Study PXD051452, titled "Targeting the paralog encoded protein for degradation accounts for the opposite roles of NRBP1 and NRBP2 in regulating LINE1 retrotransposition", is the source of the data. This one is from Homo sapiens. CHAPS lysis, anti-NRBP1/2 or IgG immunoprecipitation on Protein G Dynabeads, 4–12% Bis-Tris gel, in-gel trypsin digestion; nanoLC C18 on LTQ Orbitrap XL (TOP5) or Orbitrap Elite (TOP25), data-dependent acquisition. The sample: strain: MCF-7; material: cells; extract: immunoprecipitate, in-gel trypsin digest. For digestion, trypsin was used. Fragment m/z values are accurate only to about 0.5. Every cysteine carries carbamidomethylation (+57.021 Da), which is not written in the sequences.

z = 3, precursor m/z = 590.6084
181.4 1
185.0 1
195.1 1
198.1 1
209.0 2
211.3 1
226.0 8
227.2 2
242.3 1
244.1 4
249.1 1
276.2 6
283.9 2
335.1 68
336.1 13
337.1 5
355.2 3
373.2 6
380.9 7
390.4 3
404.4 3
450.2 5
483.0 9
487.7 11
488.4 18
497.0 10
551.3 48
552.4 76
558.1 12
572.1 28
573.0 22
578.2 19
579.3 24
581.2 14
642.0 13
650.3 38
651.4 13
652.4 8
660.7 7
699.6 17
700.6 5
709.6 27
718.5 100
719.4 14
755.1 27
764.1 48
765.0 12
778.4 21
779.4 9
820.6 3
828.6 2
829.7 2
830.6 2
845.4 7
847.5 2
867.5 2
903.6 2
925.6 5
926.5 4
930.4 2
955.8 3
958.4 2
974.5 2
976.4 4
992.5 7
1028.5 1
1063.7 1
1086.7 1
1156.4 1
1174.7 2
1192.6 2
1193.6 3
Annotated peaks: 335.1 = y2 +CR; 450.2 = y3 +D; 551.3 = y4 +T; 276.2 = y4++; 650.3 = y5 +V; 778.4 = y6 +Q; 925.6 = y7 +F; 578.2 = y9++ +QT; 642.0 = y10++ +K; 699.6 = y11++ +D; 764.1 = y12++ +E; 244.1 = b2 +DK; 373.2 = b3 +E; 845.4 = b7; 992.5 = b8 +F; 497.0 = b8++; 718.5 = b12++; 755.1 = y12-H2O++; 355.2 = b3-H2O; 974.5 = b8-H2O; 709.6 = b12-H2O++; 651.4 = y5 M+1; 779.4 = y6 M+1; 926.5 = y7 M+1
Sequences that fit:
  DKEDKQTFQVTDCR, very high
Calculated mass: 1768.8050 Da | Mass error: -0.9 ppm | Bonds covered: 10 of 13 | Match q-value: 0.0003 | From protein: Transformation/transcription domain-associated protein (TRRAP, Q9Y4A5) | Residues: 534-547 | Taxon: Homo sapiens | Observed mass: 1768.803 Da | Residues whose order the peaks leave open: D1-K2, Q6-T7, C13-R14